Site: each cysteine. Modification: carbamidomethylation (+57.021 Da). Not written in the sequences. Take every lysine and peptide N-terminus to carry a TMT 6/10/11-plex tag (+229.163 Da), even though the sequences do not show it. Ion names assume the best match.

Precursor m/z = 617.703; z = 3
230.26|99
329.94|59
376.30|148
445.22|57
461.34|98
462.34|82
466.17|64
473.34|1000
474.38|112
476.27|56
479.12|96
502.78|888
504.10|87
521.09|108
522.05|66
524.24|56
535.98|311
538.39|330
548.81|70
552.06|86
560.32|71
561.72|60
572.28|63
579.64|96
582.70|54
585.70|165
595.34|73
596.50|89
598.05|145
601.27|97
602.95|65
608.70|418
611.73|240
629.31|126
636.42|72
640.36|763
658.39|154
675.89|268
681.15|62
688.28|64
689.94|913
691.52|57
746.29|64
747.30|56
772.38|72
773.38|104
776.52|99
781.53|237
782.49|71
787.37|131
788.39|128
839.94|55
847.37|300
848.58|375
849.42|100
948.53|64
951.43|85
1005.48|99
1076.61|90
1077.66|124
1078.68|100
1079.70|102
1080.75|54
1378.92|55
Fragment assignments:
376.30: y1
473.34: y2
572.28: y3
629.31: y4
776.52: y5
847.37: y6
445.22: b4++
502.78: b5++
538.39: b6++
640.36: b8++
1378.92: b9
689.94: b9++
602.95: b7-H2O++
474.38: y2 isotope
Best hit: KSNTDAFGVPK, 99%
PTMs: only the fixed ones
Elemental formula: C75[13C]12H142N17[15N]3O23
Share of listed intensity explained: 47%
Protein match: Transcription elongation factor (PAPYR_3573, A0ABQ8ULX8)
Location: 78-88
Observed mass: 1850.087 Da
Stretches of unproven order: K1-T4

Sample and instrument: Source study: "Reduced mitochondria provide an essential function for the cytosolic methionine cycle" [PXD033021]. Organism of origin: Paratrimastix pyriformis. Sample conditions: material: cells; tmt channels: differential centrifugation subcellular fractions (LOPIT). Digestion protease: trypsin. Fragmentation was carried out by CID, with Orbitrap Fusion as the instrument. Low-resolution MS/MS; allow 0.5 m/z on fragment masses.